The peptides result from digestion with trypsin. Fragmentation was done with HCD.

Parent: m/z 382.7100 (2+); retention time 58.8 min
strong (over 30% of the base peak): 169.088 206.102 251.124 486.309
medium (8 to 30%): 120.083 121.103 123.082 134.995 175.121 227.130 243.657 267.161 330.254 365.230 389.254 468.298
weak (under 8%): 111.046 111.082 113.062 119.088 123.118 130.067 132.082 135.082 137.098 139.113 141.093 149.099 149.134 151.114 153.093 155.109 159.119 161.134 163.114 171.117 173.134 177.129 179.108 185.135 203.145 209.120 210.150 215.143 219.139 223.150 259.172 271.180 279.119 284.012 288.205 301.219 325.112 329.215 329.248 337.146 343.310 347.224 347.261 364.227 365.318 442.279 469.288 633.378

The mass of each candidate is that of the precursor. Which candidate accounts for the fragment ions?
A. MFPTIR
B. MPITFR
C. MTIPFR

A; MFPTIR. The b and y ions that match come to 7 for A, 2 for B and 2 for C.

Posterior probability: 90%
Peak annotations: immonium F 120.08, y1 175.12, TI internal 215.14, y4²⁺ 243.66, a2 251.12, y2-NH3 271.18, b2 279.12, y2 288.21, y3 389.25, y4-H2O 468.30, y4 486.31, y5 633.38